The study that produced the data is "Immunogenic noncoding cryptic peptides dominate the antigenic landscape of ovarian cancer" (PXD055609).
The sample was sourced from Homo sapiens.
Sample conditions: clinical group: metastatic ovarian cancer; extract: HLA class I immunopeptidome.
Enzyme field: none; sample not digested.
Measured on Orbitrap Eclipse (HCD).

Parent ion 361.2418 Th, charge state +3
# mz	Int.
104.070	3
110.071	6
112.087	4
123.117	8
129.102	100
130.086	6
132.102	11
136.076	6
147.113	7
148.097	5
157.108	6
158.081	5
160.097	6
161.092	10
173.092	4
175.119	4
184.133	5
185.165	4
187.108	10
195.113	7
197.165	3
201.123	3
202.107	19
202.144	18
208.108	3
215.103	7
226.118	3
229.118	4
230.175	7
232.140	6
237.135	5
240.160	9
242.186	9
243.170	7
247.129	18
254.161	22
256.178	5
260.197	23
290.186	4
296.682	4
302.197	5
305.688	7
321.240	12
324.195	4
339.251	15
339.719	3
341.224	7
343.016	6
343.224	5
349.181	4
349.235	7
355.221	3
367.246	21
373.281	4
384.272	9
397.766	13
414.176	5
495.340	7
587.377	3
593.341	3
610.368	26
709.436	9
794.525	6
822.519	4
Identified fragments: 132.102 y1, 260.197 y2, 373.281 y3, 587.377 y5, 254.161 b2, 367.246 b3, 495.340 b4, 610.368 b5, 305.688 b5^2, 709.436 b6, 355.221 b6^2, 822.519 b7, 242.186 y2-H2O, 243.170 y2-NH3, 237.135 b2-NH3, 349.235 b3-H2O, 175.119 b3-H2O^2, 593.341 b5-NH3, 296.682 b5-H2O^2, 339.251 a3, 794.525 a7, 112.087 immonium R-NH3
Sequence: RPIKDVIKI - 0.99
Formula: C50H92N14O12 | Precursor error: +1.5 ppm | Explained intensity: 35% | Bond coverage: 7 of 8 | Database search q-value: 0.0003 | From protein: E3 ubiquitin-protein ligase NEURL1B (NEURL1B, A8MQ27) | Protein positions: 544-552 | Protein's organism: Homo sapiens | Observed mass: 1080.704 Da | Stretches of unproven order: R1-P2